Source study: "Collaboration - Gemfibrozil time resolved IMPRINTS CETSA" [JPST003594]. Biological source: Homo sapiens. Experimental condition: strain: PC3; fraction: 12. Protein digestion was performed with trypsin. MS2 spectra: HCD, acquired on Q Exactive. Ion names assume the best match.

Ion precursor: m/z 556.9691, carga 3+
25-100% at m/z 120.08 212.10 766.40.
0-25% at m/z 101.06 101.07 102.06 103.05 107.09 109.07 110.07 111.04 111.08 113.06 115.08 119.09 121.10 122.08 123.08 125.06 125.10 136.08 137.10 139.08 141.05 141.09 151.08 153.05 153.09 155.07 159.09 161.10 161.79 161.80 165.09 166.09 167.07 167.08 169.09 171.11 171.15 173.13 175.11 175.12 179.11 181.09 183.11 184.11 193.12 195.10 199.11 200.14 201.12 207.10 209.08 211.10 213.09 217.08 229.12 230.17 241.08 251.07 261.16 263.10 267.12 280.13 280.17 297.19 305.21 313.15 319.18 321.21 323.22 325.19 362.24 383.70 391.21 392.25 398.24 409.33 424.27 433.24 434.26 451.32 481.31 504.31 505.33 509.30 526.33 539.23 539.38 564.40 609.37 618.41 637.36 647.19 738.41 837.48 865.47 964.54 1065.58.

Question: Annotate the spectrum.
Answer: imm. Q 101.07, imm. E 102.06, imm. F 120.08, y2-17 263.10, y2 280.13, tag ion 305.21, TPN internal 313.15, PNI internal 325.19, b1 362.24, a2 481.31, b2 509.30, a3 609.37, b3 637.36, a4 738.41, b4 766.40, a5 837.48, b5 865.47, b6 964.54, b7 1065.58

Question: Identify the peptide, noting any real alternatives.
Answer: [+304.2071]-GFQEVVTPNIFN [high]

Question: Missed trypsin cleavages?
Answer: Missed sites: 0.